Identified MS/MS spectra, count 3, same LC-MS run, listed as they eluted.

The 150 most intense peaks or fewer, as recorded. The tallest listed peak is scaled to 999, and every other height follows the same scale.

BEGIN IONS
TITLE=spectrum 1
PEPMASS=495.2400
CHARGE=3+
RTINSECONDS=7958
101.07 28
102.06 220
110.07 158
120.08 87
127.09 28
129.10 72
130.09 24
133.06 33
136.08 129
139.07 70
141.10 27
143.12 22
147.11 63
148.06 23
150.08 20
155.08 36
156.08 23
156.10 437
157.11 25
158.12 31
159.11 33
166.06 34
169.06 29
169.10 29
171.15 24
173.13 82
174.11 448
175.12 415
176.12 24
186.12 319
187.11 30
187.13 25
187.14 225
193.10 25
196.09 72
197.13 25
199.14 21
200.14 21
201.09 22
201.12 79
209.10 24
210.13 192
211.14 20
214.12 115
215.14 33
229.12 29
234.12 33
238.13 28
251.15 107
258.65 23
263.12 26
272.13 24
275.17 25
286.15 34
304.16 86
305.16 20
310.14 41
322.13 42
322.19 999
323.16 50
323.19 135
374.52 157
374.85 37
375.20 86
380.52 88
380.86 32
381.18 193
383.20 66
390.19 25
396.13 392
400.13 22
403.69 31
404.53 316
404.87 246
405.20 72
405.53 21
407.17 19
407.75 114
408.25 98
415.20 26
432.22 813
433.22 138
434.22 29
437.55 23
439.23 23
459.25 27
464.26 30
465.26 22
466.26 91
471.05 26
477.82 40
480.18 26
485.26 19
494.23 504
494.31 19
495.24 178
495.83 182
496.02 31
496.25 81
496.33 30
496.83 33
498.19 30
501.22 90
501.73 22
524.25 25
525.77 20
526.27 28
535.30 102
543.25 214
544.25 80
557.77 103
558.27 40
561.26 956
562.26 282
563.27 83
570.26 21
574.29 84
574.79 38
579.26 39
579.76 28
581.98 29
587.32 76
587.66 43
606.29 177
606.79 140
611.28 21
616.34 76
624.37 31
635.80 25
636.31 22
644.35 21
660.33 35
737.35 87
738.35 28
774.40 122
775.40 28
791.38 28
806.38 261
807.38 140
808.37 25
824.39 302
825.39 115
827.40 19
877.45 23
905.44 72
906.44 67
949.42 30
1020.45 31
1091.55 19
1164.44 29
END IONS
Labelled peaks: y1 (175.12) | y2 (304.16) | y3 (375.20) | y4 (432.22) | y5 (561.26) | y6 (660.33) | y9 (949.42) | y10 (1020.45) | y11++ (579.26) | y12++ (635.80) | b2 (214.12) | b4 (464.26) | b5 (535.30) | b7 (737.35) | b8 (824.39) | y1-H2O (157.11) | y2-H2O (286.15) | y4-NH3 (415.20) | y5-H2O (543.25) | y5-H2O++ (272.13) | y11-H2O++ (570.26) | b8-H2O (806.38) | b8-H2O++ (403.69) | b9-H2O (905.44) | a2 (186.12) | precursor+++ (495.24) | int IHA (322.19) | imm E (102.06) | imm H (110.07) | y1 M+1 (176.12) | a2 M+1 (187.13) | int IHA M+1 (323.19) | y4 M+1 (433.22) | y4 M+2 (434.22) | y5-H2O M+1 (544.25) | y5 M+1 (562.26) | y5 M+2 (563.27) | y11++ M+1 (579.76) | b7 M+1 (738.35) | b8-H2O M+1 (807.38) | b8 M+1 (825.39) | b9-H2O M+1 (906.44)
Sequence: NVIHASDSVEGAQ[Deamidated]R (prob. 99%)

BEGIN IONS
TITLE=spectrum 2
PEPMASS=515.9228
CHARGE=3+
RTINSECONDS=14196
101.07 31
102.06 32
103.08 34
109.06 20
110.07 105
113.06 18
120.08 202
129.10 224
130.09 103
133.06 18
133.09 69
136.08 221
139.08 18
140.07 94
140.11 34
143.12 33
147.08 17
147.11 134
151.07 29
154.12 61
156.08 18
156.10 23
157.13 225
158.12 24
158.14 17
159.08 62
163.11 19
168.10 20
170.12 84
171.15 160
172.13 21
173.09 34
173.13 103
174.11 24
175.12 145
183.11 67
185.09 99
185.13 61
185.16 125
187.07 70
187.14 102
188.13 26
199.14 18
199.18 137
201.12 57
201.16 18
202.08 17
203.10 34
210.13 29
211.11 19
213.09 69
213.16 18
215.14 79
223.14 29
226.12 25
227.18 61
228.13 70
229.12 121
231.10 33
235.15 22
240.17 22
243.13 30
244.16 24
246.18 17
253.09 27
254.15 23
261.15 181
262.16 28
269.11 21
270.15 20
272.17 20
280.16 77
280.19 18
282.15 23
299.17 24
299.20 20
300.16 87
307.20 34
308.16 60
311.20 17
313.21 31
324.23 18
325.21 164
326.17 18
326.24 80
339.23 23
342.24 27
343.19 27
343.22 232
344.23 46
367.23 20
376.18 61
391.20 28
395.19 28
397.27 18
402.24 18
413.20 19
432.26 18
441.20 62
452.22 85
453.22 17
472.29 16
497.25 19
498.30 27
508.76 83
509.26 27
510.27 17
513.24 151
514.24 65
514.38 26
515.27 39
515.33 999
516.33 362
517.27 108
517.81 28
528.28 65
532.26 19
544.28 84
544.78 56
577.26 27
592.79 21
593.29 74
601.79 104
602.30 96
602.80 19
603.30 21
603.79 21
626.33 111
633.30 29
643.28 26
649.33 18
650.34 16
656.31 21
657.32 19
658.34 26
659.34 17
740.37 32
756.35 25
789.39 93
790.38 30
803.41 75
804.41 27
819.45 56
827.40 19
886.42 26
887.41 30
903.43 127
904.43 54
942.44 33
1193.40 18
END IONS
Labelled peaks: y1 (147.11) | y2 (261.15) | y3 (376.18) | y4 (513.24) | y5 (626.33) | y6 (789.39) | y6++ (395.19) | y7 (903.43) | y7++ (452.22) | y8++ (508.76) | y9++ (544.28) | y10++ (601.79) | y11++ (658.34) | b2 (231.10) | y1-H2O (129.10) | y1-NH3 (130.09) | y7-NH3 (886.42) | y10-H2O++ (592.79) | y10-NH3++ (593.29) | y11-H2O++ (649.33) | b2-H2O (213.09) | b3-H2O (326.17) | b4-H2O (441.20) | a1 (102.06) | a2 (203.10) | int ALN (299.17) | int LDA (300.16) | imm H (110.07) | imm Y (136.08) | y2 M+1 (262.16) | y4 M+1 (514.24) | y9++ M+1 (544.78) | y10++ M+1 (602.30) | y10++ M+2 (602.80) | y10++ M+3 (603.30)
Sequence: Q[Deamidated]TLDALNYLHDNK (prob. 99%)

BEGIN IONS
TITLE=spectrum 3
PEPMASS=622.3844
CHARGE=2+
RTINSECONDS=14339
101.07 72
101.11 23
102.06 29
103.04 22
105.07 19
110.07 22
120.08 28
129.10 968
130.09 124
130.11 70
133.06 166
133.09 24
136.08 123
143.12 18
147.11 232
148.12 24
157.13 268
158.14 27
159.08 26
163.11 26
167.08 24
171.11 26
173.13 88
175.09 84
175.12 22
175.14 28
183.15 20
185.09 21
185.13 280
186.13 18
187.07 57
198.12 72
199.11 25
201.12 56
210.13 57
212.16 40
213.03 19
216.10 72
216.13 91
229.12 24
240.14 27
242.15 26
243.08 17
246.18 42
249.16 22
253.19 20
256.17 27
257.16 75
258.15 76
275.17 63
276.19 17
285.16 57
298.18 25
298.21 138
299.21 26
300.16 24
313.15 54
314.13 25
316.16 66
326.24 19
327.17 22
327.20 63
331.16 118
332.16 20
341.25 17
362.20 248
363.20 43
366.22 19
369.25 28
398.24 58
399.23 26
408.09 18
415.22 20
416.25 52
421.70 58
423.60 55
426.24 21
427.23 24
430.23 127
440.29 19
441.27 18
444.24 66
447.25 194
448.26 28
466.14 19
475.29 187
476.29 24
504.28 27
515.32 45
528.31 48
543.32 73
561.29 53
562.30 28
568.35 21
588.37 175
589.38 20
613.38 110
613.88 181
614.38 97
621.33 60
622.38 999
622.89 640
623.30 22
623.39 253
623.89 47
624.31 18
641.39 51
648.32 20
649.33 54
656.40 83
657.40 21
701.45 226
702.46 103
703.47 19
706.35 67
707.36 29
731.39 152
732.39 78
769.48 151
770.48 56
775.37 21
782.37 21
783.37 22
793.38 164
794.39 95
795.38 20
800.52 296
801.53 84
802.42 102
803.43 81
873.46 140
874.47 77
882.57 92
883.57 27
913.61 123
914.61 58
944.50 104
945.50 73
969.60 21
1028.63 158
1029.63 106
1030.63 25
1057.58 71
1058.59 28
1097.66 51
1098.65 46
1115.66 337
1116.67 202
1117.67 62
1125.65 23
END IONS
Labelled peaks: y1 (147.11) | y2 (275.17) | y3 (362.20) | y4 (475.29) | y5 (588.37) | y6 (701.45) | y7 (800.52) | y8 (913.61) | y9 (1028.63) | y10 (1115.66) | b2 (216.13) | b3 (331.16) | b4 (444.24) | b5 (543.32) | b6 (656.40) | b7 (769.48) | b8 (882.57) | b9 (969.60) | b10 (1097.66) | y1-H2O (129.10) | y1-NH3 (130.09) | y2-H2O (257.16) | y2-NH3 (258.15) | b2-H2O (198.12) | b2-NH3 (199.11) | b3-H2O (313.15) | b3-NH3 (314.13) | b4-H2O (426.24) | a1 (101.11) | a4 (416.25) | a5 (515.32) | precursor-H2O++ (613.38) | precursor-NH3++ (613.88) | precursor++ (622.38) | int LS-CO (173.13) | int LS (201.12) | int SQ (216.10) | int DI (229.12) | int IVL (326.24) | int SDIV (415.22) | int DIVL (441.27) | imm Q (101.07) | y1-H2O M+1 (130.11) | y1 M+1 (148.12) | b3 M+1 (332.16) | y3 M+1 (363.20) | y4 M+1 (476.29) | y5 M+1 (589.38) | precursor-NH3++ M+1 (614.38) | precursor++ M+1 (622.89) | precursor++ M+2 (623.39) | precursor++ M+3 (623.89) | y6 M+1 (702.46) | b7 M+1 (770.48) | y7 M+1 (801.53) | b8 M+1 (883.57) | y8 M+1 (914.61) | y9 M+1 (1029.63) | y9 M+2 (1030.63) | b10 M+1 (1098.65) | y10 M+1 (1116.67) | y10 M+2 (1117.67)
Sequence: KSDIVLLLSQK (prob. 99%)

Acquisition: Source organism: Homo sapiens. Sample conditions: extract: multidrug inhibitor bead kinase enrichment; method: 2 m monolithic silica-C18 column, Q Exactive. Enzymatic digestion was performed using trypsin. These are HCD spectra.